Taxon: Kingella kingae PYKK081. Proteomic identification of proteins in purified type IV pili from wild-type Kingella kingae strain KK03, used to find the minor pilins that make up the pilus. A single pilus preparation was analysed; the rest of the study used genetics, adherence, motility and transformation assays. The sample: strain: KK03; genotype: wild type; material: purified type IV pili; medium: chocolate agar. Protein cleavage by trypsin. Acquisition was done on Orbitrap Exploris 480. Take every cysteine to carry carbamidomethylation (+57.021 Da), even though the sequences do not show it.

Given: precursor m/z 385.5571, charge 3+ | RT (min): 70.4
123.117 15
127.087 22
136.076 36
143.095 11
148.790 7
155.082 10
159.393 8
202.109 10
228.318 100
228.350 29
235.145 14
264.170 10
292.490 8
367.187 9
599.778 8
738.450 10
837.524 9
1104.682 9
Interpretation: GPYVDLHLLK
Posterior probability: 0.90
Mods: none
Molecular formula: C55H87N13O14
Cleavages seen: 3 of 9
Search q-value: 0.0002
Source protein: Small ribosomal subunit protein uS19 (rpsS, A0AAX2J1L1)
Position in protein: 8-17
Species: Kingella kingae
Observed mass: 1153.649 Da
What each peak is:
mz,ion
738.450,y6
837.524,y7
155.082,b2
127.087,a2
136.076,imm. Y